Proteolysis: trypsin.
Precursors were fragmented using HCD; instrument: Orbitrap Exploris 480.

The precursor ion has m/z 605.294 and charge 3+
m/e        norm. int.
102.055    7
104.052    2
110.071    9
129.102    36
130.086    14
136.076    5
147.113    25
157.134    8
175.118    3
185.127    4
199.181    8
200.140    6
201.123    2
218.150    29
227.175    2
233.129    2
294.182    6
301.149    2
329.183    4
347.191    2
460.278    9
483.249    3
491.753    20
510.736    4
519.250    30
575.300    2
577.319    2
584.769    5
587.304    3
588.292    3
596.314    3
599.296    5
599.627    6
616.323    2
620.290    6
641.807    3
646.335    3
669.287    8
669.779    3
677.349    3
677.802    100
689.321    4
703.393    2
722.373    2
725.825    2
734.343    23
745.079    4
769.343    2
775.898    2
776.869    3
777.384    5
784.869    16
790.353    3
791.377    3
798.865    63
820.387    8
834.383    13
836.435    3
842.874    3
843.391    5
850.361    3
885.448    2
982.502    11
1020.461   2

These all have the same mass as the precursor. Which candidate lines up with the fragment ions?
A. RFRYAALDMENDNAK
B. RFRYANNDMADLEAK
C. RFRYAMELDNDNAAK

Option B, RFRYANNDMADLEAK. How many b and y ions does each candidate match? 6 for A, 14 for B and 6 for C.

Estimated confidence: 0.99
Labelled peaks: 102.055 imm. E; 104.052 imm. M; 129.102 y_1-H2O; 130.086 y_1-NH3; 136.076 imm. Y; 147.113 y_1; 200.140 y_2-H2O; 201.123 y_2-NH3; 218.150 y_2; 329.183 y_3-H2O; 347.191 y_3; 460.278 b_3; 510.736 b_8-NH3^2+; 519.250 b_8^2+; 575.300 y_5; 584.769 b_9^2+; 599.296 precursor-H2O^3+; 599.627 precursor-H2O^3+ isotope; 620.290 b_10^2+; 646.335 y_6; 669.287 b_11-NH3^2+; 677.349 b_5-NH3; 677.802 b_11^2+; 725.825 b_12-NH3^2+; 734.343 b_12^2+; 777.384 y_7; 790.353 b_13-NH3^2+; 798.865 b_13^2+; 820.387 y_14-H2O^2+; 834.383 b_14^2+; 1020.461 b_8-NH3